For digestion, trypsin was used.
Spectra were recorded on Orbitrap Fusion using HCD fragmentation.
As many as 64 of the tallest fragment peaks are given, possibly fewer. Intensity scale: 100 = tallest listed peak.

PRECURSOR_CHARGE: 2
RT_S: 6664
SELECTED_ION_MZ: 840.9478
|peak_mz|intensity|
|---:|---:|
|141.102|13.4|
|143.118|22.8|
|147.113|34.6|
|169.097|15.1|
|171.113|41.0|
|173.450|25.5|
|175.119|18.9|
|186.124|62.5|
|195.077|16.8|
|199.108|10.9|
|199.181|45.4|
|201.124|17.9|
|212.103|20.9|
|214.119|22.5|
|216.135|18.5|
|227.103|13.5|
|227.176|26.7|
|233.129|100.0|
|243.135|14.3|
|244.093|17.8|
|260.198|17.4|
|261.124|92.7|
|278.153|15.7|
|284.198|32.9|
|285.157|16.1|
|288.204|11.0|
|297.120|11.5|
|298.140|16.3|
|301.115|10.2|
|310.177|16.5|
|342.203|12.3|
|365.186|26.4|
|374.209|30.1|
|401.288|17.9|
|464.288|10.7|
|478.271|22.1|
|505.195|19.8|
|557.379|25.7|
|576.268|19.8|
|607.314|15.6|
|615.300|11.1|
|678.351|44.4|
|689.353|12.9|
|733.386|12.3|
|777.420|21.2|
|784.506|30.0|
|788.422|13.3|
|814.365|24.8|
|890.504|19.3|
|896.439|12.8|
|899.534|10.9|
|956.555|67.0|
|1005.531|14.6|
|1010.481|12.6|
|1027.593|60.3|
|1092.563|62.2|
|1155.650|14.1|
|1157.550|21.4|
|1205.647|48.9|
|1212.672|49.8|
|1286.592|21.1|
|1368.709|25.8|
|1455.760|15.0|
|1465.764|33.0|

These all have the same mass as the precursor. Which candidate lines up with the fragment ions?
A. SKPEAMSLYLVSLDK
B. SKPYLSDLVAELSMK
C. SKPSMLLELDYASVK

Chosen: B (SKPYLSDLVAELSMK). Tally of matched b and y ions: 5 for A, 15 for B and 5 for C.

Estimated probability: 0.99
Peak annotations: y(1) 147.113; b(2)-NH3 199.108; b(2) 216.135; y(2)-NH3 261.124; y(2) 278.153; LVA internal 284.198; y(3) 365.186; PYL internal 374.209; y(4) 478.271; PYLSD internal 576.268; y(5) 607.314; y(6) 678.351; PYLSDL internal 689.353; y(13)++ 733.386; y(7) 777.420; y(14)-H2O++ 788.422; y(8) 890.504; y(9) 1005.531; y(10) 1092.563; y(11) 1205.647; y(12) 1368.709; y(13) 1465.764
Likely also present: LLDQGQAGDNIGVLLR, 2+, precursor 841.46. Ions: y(1) 175.119; b(2) 227.176; y(2) 288.204; b(3) 342.203; y(3) 401.288; y(5) 557.379; y(7) 784.506; y(8) 899.534; y(9) 956.555; y(10) 1027.593; y(11) 1155.650; y(12) 1212.672; y(14) 1455.760